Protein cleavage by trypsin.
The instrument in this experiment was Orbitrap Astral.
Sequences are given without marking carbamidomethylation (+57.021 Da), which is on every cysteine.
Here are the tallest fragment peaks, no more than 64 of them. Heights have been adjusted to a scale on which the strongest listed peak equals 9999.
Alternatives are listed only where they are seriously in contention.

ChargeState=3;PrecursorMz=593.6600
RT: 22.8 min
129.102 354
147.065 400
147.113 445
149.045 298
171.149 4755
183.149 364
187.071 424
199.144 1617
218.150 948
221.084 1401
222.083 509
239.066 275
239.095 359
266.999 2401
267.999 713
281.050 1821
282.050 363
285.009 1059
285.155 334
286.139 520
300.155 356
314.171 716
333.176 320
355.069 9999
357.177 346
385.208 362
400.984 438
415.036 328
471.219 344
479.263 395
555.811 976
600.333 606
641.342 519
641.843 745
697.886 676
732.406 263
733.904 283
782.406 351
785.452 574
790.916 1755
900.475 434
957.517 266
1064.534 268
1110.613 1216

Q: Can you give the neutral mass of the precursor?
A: 1777.958 Da; that is (m/z − 1.00728) times 3.

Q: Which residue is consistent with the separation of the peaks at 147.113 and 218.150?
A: A gap of 71.037 fits alanine (A), residue mass 71.037.

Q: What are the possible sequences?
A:
#1 VVDALGNPIDGKGPIDAK (99%)

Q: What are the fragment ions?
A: 129.102 (y1-H2O), 147.113 (y1), 171.149 (a2), 199.144 (b2), 218.150 (y2), 285.155 (int. LGN), 286.139 (int. VDA), 300.155 (int. DAL), 314.171 (b3), 333.176 (y3), 357.177 (int. DALG), 385.208 (b4), 555.811 (y11²⁺), 600.333 (y6), 641.342 (y13²⁺), 641.843 (y13²⁺ isotope), 697.886 (y14²⁺), 782.406 (y16-NH3²⁺), 785.452 (y8), 790.916 (y16²⁺), 900.475 (y9), 1110.613 (y11)

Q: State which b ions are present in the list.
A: b2, b3 and b4.

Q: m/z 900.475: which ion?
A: mz=900.475; ion=y9; description=the last 9 residues (DGKGPIDAK), charge 1+